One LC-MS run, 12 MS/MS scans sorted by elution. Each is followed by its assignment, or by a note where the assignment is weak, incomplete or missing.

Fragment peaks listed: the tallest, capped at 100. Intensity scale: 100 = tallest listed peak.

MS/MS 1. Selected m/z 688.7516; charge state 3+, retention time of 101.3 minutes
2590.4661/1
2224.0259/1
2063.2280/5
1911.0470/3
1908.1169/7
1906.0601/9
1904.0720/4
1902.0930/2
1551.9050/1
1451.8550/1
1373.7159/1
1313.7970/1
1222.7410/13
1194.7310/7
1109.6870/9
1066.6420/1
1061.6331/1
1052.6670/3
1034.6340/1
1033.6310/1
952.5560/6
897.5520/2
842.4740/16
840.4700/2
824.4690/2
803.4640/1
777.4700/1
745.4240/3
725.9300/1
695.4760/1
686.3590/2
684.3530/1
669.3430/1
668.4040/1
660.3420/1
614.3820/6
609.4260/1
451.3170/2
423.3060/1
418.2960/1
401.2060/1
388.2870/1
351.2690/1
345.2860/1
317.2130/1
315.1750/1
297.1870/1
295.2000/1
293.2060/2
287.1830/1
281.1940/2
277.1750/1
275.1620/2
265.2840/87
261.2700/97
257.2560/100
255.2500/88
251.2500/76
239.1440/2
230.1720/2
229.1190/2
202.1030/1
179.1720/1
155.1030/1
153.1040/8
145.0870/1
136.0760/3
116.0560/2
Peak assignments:
m/z 451.3170: y1 +K[TMTpro]
m/z 614.3820: y2 +Y
m/z 745.4240: y3 +M
m/z 842.4740: y4 +P
m/z 418.2960: b1 +[TMTpro]-L
m/z 1052.6670: b4 +K[TMTpro]SD
m/z 1109.6870: b5 +G
m/z 1222.7410: b6 +I
m/z 725.9300: b8^2+ +PM
m/z 824.4690: y4-H2O
m/z 1034.6340: b4-H2O
m/z 136.0760: immonium Y
ID: [TMTpro]-LK[TMTpro]SDGIPMYK[TMTpro]
Conf.: 0.90
Not ruled out: none in contention
Mass error: +2.9 ppm

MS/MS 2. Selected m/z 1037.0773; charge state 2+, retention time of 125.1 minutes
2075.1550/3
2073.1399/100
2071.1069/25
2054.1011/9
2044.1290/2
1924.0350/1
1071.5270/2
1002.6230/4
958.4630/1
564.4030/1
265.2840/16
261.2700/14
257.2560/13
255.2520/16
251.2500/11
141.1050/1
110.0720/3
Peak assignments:
m/z 564.4030: y2 +LK[TMTpro]
m/z 1002.6230: y6
m/z 958.4630: b5
m/z 1071.5270: b6 +L
m/z 2073.1399: precursor
ID: [TMTpro]-FMC[Carbamidomethyl]SQLPNQVLK[TMTpro]
Conf.: 0.90
Not ruled out: none in contention
Mass error: -0.4 ppm

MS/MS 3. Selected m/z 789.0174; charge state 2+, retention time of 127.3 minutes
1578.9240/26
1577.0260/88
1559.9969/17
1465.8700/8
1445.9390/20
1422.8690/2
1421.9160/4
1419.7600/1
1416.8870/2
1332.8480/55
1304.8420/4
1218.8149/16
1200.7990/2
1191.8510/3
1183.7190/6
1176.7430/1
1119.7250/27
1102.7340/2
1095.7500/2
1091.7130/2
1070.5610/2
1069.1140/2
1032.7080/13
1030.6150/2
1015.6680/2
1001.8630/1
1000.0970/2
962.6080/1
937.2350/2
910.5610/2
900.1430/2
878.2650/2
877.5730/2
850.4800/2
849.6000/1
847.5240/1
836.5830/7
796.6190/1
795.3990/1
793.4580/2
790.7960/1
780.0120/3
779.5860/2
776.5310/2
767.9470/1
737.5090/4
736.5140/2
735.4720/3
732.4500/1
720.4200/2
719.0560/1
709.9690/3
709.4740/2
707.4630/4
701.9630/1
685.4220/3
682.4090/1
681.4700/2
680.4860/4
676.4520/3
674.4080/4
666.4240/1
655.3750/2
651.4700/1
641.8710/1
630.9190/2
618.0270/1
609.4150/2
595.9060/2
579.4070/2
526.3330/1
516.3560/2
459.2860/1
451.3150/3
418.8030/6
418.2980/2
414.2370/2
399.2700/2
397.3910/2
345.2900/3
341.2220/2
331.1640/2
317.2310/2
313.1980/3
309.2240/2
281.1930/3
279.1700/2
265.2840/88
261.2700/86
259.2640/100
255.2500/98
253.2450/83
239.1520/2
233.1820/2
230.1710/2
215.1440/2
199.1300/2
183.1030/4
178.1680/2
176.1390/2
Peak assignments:
m/z 737.5090: b1 +[TMTpro]-K[TMTpro]
m/z 1119.7250: b5
m/z 1218.8149: b6 +V
m/z 1332.8480: b7 +N
m/z 1445.9390: b8 +I
m/z 1200.7990: b6-H2O
m/z 780.0120: precursor-H2O^2+
m/z 1577.0260: precursor
ID: [TMTpro]-K[TMTpro]PTAIVNII
Conf.: 0.85
Not ruled out: none in contention
Mass error: -0.4 ppm

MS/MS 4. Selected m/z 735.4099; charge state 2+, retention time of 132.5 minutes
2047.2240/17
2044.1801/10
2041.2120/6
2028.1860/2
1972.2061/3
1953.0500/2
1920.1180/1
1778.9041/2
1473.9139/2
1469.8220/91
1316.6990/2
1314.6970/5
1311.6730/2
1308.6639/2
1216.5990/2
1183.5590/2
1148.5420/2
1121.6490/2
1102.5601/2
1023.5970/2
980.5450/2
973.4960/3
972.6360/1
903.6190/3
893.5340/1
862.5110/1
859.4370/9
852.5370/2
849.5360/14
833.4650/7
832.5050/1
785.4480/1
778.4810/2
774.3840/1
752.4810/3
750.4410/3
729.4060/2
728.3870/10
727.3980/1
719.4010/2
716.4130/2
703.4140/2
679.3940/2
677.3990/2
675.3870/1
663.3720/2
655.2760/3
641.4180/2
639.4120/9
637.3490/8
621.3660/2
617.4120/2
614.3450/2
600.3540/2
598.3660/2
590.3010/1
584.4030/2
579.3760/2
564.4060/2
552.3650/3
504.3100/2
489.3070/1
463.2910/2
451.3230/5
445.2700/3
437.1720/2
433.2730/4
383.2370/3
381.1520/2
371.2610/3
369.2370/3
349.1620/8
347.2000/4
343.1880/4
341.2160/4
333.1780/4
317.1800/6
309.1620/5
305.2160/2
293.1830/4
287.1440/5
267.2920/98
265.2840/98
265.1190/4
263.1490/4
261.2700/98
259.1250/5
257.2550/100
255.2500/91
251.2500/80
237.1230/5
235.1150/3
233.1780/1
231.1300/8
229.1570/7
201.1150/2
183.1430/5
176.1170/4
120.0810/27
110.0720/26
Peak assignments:
m/z 637.3490: y5
m/z 433.2730: b1 +[TMTpro]-Q
m/z 504.3100: b2 +A
m/z 833.4650: b5 +LTD
m/z 980.5450: b6 +F
m/z 120.0810: immonium F
m/z 305.2160: tag ion
ID: [TMTpro]-QALTDFLMAR
Conf.: 0.85
Not ruled out: none in contention
Mass error: +1.3 ppm

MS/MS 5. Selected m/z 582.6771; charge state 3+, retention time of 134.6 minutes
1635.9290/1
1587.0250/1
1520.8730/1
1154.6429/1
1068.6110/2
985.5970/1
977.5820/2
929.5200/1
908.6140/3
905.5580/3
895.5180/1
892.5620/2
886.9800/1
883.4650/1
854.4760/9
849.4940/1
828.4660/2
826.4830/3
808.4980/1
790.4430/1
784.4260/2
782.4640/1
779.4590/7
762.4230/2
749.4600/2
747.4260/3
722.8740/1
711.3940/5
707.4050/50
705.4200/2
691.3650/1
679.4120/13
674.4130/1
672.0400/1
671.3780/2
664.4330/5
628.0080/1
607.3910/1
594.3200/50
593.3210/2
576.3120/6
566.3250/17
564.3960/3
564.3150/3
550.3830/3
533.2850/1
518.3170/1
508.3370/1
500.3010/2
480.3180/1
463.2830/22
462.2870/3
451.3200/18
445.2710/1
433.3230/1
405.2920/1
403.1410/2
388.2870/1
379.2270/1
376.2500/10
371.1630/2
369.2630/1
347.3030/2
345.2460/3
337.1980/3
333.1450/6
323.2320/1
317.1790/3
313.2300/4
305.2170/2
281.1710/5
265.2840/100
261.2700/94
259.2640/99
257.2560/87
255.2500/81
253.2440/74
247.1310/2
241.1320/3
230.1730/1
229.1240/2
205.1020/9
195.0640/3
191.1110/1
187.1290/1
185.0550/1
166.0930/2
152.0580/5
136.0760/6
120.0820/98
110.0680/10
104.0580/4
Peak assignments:
m/z 451.3200: y1 +K[TMTpro]
m/z 550.3830: y2 +V
m/z 664.4330: y3 +N
m/z 779.4590: y4 +D
m/z 376.2500: b1 +[TMTpro]-A
m/z 463.2830: b2 +S
m/z 594.3200: b3 +M
m/z 707.4050: b4 +L
m/z 854.4760: b5 +F
m/z 762.4230: y4-NH3
m/z 445.2710: b2-H2O
m/z 576.3120: b3-H2O
m/z 566.3250: a3
m/z 679.4120: a4
m/z 826.4830: a5
m/z 120.0820: immonium F
ID: [TMTpro]-ASMLFLDNVK[TMTpro]
Conf.: 0.99
Not ruled out: none in contention
Mass error: +3.0 ppm

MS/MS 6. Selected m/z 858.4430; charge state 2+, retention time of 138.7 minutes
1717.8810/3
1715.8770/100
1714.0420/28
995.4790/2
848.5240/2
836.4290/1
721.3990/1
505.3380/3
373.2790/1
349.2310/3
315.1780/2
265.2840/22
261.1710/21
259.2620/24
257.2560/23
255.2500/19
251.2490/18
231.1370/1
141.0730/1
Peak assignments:
m/z 995.4790: y8
m/z 505.3380: b2 +[TMTpro]-TV
m/z 721.3990: b4 +TD
m/z 1715.8770: precursor
ID: [TMTpro]-TVTDMLMTIC[Carbamidomethyl]AR
Conf.: 0.60
Not ruled out: none in contention

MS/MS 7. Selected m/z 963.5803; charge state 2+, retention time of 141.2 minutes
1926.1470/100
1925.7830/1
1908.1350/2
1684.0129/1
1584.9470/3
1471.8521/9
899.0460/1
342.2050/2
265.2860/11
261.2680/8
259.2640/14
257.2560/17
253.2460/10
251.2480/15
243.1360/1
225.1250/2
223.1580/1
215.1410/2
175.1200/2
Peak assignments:
m/z 175.1200: y1 +R
m/z 1471.8521: y9
m/z 1584.9470: y10 +I
m/z 1684.0129: y11 +V
m/z 899.0460: y12^2+ +L
m/z 243.1360: b2 +[Acetyl]-SL
m/z 342.2050: b3 +V
m/z 225.1250: b2-H2O
m/z 215.1410: a2
m/z 1926.1470: precursor
ID: [Acetyl]-SLVIPEK[TMTpro]FQHILR
Conf.: 0.90
Not ruled out: none in contention
Mass error: +1.9 ppm

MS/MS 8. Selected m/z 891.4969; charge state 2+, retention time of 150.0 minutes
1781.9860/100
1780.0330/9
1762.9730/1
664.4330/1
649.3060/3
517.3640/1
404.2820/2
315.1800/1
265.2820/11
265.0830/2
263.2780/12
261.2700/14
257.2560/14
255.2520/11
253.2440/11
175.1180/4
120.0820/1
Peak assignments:
m/z 175.1180: y1 +R
m/z 649.3060: y6
m/z 404.2820: b1 +[TMTpro]-V
m/z 517.3640: b2 +L
m/z 664.4330: b3 +F
m/z 1781.9860: precursor
m/z 120.0820: immonium F
ID: [TMTpro]-VLFLLGADGGC[Carbamidomethyl]VTR
Conf.: 0.90
Not ruled out: none in contention
Mass error: -2.1 ppm

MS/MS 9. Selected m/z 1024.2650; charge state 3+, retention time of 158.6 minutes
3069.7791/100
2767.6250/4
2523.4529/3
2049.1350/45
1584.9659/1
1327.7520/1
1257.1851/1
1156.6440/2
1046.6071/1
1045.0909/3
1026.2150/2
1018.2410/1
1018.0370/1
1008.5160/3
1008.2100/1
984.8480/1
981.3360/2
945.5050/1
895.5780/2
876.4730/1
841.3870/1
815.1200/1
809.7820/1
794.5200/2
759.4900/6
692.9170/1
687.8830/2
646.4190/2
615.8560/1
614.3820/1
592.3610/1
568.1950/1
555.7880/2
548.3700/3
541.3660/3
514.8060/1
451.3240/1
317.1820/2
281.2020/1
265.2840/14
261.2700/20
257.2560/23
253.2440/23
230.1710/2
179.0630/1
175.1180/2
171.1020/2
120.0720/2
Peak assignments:
m/z 451.3240: y1 +K[TMTpro]
m/z 548.3700: y2 +P
m/z 541.3660: y4^2+ +TK[TMTpro]
m/z 692.9170: y7^2+ +SSE
m/z 1584.9659: y9 +SL
m/z 1156.6440: y16^2+
m/z 646.4190: b3 +[TMTpro]-IVE
m/z 759.4900: b4 +L
m/z 2523.4529: b18
ID: [TMTpro]-IVELPAPSDFLSLSSETK[TMTpro]PK[TMTpro]
Conf.: 0.90
Not ruled out: none in contention
Mass error: -1.7 ppm

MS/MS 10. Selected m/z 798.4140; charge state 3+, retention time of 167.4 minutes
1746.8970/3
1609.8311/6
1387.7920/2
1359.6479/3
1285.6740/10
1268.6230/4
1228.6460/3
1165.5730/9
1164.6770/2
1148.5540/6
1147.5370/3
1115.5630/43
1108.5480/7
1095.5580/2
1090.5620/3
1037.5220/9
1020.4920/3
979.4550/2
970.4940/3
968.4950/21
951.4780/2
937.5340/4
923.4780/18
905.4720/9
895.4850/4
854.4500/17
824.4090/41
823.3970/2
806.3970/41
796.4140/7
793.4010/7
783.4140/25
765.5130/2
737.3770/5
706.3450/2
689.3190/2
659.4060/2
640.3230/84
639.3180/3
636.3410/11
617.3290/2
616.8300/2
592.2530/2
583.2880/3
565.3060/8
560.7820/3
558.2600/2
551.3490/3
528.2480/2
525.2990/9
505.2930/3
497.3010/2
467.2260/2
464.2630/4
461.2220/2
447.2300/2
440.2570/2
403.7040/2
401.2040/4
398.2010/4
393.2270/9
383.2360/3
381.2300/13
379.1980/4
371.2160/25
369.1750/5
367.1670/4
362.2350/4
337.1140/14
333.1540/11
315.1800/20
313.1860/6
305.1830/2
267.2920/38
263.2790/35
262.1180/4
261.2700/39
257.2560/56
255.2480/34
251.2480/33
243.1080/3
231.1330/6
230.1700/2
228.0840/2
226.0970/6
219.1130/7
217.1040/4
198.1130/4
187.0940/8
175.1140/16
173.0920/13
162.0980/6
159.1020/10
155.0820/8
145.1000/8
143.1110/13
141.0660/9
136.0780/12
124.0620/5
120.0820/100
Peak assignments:
m/z 393.2270: y3 +AFR
m/z 464.2630: y4 +A
m/z 565.3060: y5 +T
m/z 636.3410: y6 +A
m/z 783.4140: y7 +F
m/z 854.4500: y8 +A
m/z 968.4950: y9 +N
m/z 1115.5630: y10 +F
m/z 1228.6460: y11 +I
m/z 1285.6740: y12 +G
m/z 362.2350: b1 +[TMTpro]-G
m/z 525.2990: b2 +Y
m/z 640.3230: b3 +D
m/z 737.3770: b4 +P
m/z 824.4090: b5 +S
m/z 923.4780: b6 +V
m/z 1037.5220: b7 +N
m/z 1108.5480: b8 +A
m/z 1165.5730: b9 +G
m/z 447.2300: y4-NH3
m/z 806.3970: b5-H2O
m/z 905.4720: b6-H2O
m/z 1020.4920: b7-NH3
m/z 1148.5540: b9-NH3
m/z 497.3010: a2
m/z 796.4140: a5
m/z 895.4850: a6
m/z 155.0820: int. AT-H2O
m/z 173.0920: int. AT
m/z 219.1130: int. AF
m/z 243.1080: int. NAG
m/z 262.1180: int. FN
m/z 333.1540: int. FNA
m/z 398.2010: int. PSVN
m/z 120.0820: immonium F
m/z 136.0780: immonium Y
ID: [TMTpro]-GYDPSVNAGIFNAFATAAFR
Conf.: 0.99
Not ruled out: none in contention
Mass error: +2.7 ppm

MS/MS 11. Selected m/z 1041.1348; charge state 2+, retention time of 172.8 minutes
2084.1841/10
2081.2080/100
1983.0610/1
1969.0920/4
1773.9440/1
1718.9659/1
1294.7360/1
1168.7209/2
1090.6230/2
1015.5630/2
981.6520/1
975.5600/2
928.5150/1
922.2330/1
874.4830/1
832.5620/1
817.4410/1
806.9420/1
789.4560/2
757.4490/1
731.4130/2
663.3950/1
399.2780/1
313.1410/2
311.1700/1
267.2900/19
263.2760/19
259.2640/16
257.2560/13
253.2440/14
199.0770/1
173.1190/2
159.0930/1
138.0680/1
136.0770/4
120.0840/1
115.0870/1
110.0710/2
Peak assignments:
m/z 789.4560: b4
ID: [TMTpro]-EQNILAQVFGILK[TMTpro]
Conf.: 0.60
Not ruled out: [TMTpro]-PAANVARK[TMTpro]FASIAR isolated at M+1 - 0.10
The fragments do not clearly separate these candidates.

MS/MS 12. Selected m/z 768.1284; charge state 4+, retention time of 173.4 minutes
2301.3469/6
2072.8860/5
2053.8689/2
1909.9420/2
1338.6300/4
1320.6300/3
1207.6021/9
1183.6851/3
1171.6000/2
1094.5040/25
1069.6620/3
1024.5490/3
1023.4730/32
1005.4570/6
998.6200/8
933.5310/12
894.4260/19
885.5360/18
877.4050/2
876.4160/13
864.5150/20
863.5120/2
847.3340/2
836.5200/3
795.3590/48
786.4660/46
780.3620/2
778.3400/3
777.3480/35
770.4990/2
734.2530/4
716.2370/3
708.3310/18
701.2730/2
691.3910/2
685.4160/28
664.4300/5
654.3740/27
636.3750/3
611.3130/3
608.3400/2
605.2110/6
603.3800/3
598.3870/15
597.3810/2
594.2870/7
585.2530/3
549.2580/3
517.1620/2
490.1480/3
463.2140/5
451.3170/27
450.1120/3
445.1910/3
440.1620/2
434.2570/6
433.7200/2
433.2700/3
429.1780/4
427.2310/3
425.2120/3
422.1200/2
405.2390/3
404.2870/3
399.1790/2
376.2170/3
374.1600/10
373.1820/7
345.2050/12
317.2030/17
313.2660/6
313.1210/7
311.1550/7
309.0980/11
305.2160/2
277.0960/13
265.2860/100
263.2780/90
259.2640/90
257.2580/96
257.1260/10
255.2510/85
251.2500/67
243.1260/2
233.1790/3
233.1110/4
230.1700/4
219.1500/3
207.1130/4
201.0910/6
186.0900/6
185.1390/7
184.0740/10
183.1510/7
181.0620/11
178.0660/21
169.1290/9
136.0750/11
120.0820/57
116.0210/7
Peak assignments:
m/z 451.3170: y1 +K[TMTpro]
m/z 598.3870: y2 +F
m/z 685.4160: y3 +S
m/z 786.4660: y4 +T
m/z 885.5360: y5 +V
m/z 998.6200: y6 +L
m/z 1069.6620: y7 +A
m/z 1183.6851: y8 +N
m/z 434.2570: b1 +[TMTpro]-E
m/z 594.2870: b2 +C[Carbamidomethyl]
m/z 708.3310: b3 +N
m/z 795.3590: b4 +S
m/z 894.4260: b5 +V
m/z 1023.4730: b6 +E
m/z 1094.5040: b7 +A
m/z 1207.6021: b8 +L
m/z 1338.6300: b9 +M
m/z 777.3480: b4-H2O
m/z 778.3400: b4-NH3
m/z 876.4160: b5-H2O
m/z 877.4050: b5-NH3
m/z 1005.4570: b6-H2O
m/z 1320.6300: b9-H2O
m/z 2053.8689: b15-H2O
m/z 450.1120: int. EC[Carbamidomethyl]C[Carbamidomethyl]
m/z 120.0820: immonium F
m/z 305.2160: tag ion
ID: [TMTpro]-EC[Carbamidomethyl]NSVEALMEC[Carbamidomethyl]C[Carbamidomethyl]VNALVTSFK[TMTpro]
Conf.: 0.99
Not ruled out: none in contention
Mass error: -3.0 ppm

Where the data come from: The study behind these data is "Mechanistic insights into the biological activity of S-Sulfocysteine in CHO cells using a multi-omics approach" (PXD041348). The specimen is from Cricetulus griseus. The study examines how S-sulfocysteine, a cysteine derivative used in feeds, is taken up and metabolized by antibody-producing CHO-K1 GS cells during a fed-batch process. Cells fed cysteine or S-sulfocysteine were sampled over culture days for metabolomics and TMT-based proteomics. These runs are high-pH fractions of one TMT-multiplexed day-10 proteome sample. Proteins were proteolysed with trypsin. Tandem mass spectra were obtained on timsTOF Pro.